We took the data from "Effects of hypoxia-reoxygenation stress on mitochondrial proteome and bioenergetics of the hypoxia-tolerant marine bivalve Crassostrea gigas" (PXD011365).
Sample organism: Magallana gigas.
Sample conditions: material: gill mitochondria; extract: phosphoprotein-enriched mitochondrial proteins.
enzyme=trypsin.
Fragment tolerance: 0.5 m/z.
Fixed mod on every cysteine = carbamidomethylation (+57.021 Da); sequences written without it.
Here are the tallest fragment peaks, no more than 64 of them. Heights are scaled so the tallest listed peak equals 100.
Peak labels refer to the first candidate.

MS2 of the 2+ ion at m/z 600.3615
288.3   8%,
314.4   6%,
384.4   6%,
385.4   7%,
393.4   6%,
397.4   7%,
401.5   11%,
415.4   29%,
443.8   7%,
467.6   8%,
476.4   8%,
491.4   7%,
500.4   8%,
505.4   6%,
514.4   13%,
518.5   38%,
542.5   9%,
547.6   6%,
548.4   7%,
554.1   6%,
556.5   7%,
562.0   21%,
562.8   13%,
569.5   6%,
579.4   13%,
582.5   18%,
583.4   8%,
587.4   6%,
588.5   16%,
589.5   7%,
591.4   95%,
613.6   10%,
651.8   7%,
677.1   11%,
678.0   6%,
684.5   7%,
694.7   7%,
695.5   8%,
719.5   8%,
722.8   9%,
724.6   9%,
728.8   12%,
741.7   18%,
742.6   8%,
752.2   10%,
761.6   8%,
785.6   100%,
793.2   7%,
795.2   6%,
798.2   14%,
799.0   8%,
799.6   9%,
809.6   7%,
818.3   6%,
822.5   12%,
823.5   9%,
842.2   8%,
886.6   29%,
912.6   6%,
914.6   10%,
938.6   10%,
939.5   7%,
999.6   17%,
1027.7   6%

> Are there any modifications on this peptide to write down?
No reportable modification.

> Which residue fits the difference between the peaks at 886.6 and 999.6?
Gap: 113.0 | Match: leucine or isoleucine (L/I) | Residue mass: 113.1

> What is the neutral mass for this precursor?
Taking the proton mass 1.00728 off the m/z and then multiplying by 2 gives 1198.708 Da.

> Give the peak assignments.
314.4: b3
393.4: y7++
397.4: b4-H2O
415.4: b4
443.8: y8++
476.4: y4
500.4: y9++
591.4: precursor-H2O++
724.6: b7
785.6: y7
886.6: y8
999.6: y9

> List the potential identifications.
SLLTPVIMLGR (confident)

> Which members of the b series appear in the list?
b3, b4 and b7.

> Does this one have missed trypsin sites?
No missed sites.

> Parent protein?
Sulfhydryl light chain (A0A8W8KB97), residues 84 to 94.